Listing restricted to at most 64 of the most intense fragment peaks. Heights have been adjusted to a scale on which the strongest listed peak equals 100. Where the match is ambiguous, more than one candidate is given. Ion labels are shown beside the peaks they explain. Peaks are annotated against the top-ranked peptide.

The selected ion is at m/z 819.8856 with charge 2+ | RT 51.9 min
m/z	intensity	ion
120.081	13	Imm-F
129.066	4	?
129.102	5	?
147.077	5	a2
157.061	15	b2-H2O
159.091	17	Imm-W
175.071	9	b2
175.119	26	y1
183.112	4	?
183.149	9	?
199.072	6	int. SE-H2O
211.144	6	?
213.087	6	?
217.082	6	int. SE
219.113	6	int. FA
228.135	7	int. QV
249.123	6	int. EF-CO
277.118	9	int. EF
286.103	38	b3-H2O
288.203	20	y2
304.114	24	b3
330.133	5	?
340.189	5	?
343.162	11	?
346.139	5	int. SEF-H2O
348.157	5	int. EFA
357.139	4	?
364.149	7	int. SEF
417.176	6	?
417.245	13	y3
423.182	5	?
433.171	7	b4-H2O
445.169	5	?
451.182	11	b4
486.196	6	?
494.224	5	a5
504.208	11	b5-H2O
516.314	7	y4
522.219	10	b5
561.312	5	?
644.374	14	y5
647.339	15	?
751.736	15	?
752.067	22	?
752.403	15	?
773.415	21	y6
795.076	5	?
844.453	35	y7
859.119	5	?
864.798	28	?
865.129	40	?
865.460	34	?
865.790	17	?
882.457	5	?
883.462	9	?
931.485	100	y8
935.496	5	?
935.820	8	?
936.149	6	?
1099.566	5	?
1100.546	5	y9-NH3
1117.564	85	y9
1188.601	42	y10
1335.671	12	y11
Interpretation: SSEFAWSAEQVELR (90%)
Formula: C72H107N19O25; Calculated monoisotopic mass: 1637.7686 Da; Bond coverage: 12 of 13; Source protein: Acyl-CoA dehydrogenase (FRAAL0379, Q0RTP3); Organism: Frankia alni; Residues the ladder does not order: none

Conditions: The sample was prepared from Frankia alni ACN14a. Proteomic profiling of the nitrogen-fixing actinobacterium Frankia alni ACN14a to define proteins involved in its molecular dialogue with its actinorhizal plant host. Conditions of this sample: strain: ACN14a. Protease used: trypsin. The mass spectrometer was Q Exactive.